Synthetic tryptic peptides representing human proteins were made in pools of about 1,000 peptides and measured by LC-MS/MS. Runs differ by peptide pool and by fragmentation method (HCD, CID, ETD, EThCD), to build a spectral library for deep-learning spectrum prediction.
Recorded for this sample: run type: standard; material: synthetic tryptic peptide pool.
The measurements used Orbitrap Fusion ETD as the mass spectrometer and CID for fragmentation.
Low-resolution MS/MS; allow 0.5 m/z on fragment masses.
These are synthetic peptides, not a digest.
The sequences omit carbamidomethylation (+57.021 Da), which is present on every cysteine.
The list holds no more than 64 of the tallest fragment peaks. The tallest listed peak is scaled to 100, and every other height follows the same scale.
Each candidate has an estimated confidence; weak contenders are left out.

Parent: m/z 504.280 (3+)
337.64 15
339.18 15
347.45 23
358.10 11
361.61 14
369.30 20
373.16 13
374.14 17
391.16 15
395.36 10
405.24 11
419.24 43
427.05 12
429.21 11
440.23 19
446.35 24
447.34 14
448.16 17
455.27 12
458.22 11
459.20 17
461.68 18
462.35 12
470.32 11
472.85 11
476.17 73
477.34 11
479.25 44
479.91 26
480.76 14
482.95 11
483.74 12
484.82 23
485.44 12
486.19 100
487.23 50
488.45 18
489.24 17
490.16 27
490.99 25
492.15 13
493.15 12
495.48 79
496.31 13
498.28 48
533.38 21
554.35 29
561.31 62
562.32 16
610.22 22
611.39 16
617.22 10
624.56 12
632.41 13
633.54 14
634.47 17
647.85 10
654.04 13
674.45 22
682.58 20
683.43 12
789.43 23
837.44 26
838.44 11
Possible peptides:
* FGIHVPADLDVTVK | secure
Modifications: none | Chemical formula: C70H111N17O20 | Bond coverage: 9 of 13 | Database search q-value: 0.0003 | Cleavage: one end was not made by the enzyme | Residues the ladder does not order: I3-H4, P6-A7, V11-T12, V13-K14
Interpreted peaks: 395.36 y7 2+, 419.24 b8 2+, 446.35 y4, 455.27 b4, 476.17 b9 2+, 479.25 y9 2+, 498.28 p-H2O 3+, 533.38 b10 2+, 554.35 b5, 561.31 y5, 562.32 y5 M+1, 633.54 b12 2+, 654.04 y12 2+, 674.45 y6, 682.58 y13 2+, 789.43 y7, 837.44 b8, 838.44 b8 M+1